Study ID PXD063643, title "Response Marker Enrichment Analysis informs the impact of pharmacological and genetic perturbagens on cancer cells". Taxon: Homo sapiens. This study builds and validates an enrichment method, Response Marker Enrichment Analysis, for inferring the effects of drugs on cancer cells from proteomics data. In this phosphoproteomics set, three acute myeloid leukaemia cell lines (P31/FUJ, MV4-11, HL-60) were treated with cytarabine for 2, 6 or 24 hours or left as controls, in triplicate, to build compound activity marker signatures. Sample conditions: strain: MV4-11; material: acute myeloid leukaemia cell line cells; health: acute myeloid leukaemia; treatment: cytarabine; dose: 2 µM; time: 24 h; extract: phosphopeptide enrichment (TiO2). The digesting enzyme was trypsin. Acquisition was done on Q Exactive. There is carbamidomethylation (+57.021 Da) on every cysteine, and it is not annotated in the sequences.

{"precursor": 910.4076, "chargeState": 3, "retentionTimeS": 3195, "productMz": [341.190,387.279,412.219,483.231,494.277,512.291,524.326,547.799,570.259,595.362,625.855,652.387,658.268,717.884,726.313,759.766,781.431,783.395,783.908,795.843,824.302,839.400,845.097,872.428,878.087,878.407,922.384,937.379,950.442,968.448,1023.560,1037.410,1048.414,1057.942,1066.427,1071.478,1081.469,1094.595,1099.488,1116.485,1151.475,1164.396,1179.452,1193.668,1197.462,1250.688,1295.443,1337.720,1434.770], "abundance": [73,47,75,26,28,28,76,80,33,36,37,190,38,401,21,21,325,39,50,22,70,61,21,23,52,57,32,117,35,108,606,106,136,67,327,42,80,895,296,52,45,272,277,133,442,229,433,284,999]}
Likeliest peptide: RQESSS[Phospho]S[Phospho]LEMPSGVALEEGAHVLR - 0.30 or RQES[Phospho]SSS[Phospho]LEMPSGVALEEGAHVLR - 0.20 or RQESS[Phospho]SS[Phospho]LEMPSGVALEEGAHVLR - 0.15 or RQESS[Phospho]S[Phospho]SLEMPSGVALEEGAHVLR - 0.15 or other - 0.20
The peaks do not settle the modification site.
Assigned peaks (best match): 387.279 -> y3+, 412.219 -> PSGVA internal, 483.231 -> b4-H2O+, 512.291 -> y9++, 524.326 -> y4+, 547.799 -> y10++, 570.259 -> b5-H2O+, 595.362 -> y5+, 625.855 -> y12++, 652.387 -> y6+, 717.884 -> y14++, 759.766 -> b13-H2O++, 781.431 -> y7+, 783.395 -> y15++, 824.302 -> b7-H3PO4+, 937.379 -> b8-H3PO4+, 1023.560 -> y9+, 1066.427 -> b9-H3PO4+, 1071.478 -> y19++, 1094.595 -> y10+, 1164.396 -> b9+, 1193.668 -> y11+, 1197.462 -> b10-H3PO4+, 1250.688 -> y12+, 1295.443 -> b10+, 1337.720 -> y13+, 1434.770 -> y14+